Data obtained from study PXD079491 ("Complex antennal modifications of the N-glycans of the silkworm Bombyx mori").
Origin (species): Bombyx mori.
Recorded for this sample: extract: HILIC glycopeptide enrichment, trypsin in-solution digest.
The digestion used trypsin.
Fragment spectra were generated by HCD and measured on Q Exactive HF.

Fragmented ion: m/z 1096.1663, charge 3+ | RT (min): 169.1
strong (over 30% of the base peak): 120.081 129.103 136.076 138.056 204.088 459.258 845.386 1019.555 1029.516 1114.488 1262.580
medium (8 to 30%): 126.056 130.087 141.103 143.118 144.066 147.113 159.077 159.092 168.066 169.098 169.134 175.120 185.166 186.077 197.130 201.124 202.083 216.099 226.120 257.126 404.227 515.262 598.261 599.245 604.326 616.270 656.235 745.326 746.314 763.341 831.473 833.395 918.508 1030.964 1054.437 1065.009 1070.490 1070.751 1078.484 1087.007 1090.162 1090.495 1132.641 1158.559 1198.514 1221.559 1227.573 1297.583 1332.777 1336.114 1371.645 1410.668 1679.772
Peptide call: SNTGGQAFPQC(cam)VFDHWQVLPGDPC(cam)EPQSK, strong
Modified residues: carbamidomethylation on C11 and carbamidomethylation on C24 | Chemical formula: C143H208N40O46S2 | Monoisotopic mass: 3285.4608 Da | Precursor mass error: +5.0 ppm | Share of listed intensity explained: 50%
Peak labels:
y1	147.113
y4	459.258
y7	845.386
y10	1114.488
y11	1227.573
y21++	1262.580
y22++	1336.114
b2	202.083
b7	616.270
b8	763.341
b19++	1087.007
b22++	1221.559
y1-H2O	129.103
y1-NH3	130.087
b7-H2O	598.261
b7-NH3	599.245
b8-H2O	745.326
b8-NH3	746.314
b19-NH3++	1078.484
p-H2O+++	1090.162
p-NH3+++	1090.495
TG internal	159.077
NT internal	216.099
PQ internal	226.120
GQA internal	257.126
PGDPC(cam)E internal	656.235
imm F	120.081
imm W	159.092